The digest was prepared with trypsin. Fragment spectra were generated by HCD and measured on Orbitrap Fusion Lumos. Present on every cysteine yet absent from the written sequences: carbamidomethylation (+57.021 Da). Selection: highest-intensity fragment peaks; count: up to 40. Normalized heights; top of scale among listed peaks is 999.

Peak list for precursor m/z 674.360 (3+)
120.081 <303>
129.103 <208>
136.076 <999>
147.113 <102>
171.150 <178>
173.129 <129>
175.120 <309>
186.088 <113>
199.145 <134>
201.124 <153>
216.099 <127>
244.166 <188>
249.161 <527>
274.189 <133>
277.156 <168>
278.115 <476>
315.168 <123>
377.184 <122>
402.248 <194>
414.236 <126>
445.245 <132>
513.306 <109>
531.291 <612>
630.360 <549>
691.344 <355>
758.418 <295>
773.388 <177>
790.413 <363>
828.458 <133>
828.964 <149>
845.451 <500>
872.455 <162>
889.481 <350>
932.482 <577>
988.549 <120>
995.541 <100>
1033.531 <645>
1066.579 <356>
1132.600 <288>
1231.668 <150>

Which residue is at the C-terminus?
The residue is arginine (R).

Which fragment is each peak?
  175.120 y1 +R
  274.189 y2 +V
  402.248 y3 +Q
  531.291 y4 +E
  630.360 y5 +V
  758.418 y6 +Q
  845.451 y7 +S
  932.482 y8 +S
  1033.531 y9 +T
  1132.600 y10 +V
  1231.668 y11 +V
  278.115 b2 +YN
  377.184 b3 +V
  691.344 b6 +TNV
  790.413 b7 +V
  889.481 b8 +V
  988.549 b9 +V
  773.388 b7-17
  872.455 b8-17
  171.150 internal-VV-28
  173.129 internal-VT-28
  199.145 internal-VV
  201.124 internal-VT
  216.099 internal-TN
  315.168 internal-NVT
  414.236 internal-VTNV
  136.076 imm. Y

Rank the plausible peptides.
#1 YNVTNVVVVTSSQVEQVR | high

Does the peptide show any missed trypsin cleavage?
No missed cleavages.

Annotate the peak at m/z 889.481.
m/z 889.481 is assigned as b8, that is, the first 8 residues (YNVTNVVV), charge 1+.

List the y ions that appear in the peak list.
y1, y2, y3, y4, y5, y6, y7, y8, y9, y10 and y11.

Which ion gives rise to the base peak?
m/z 136.076 is assigned as imm. Y, that is, the immonium ion of tyrosine.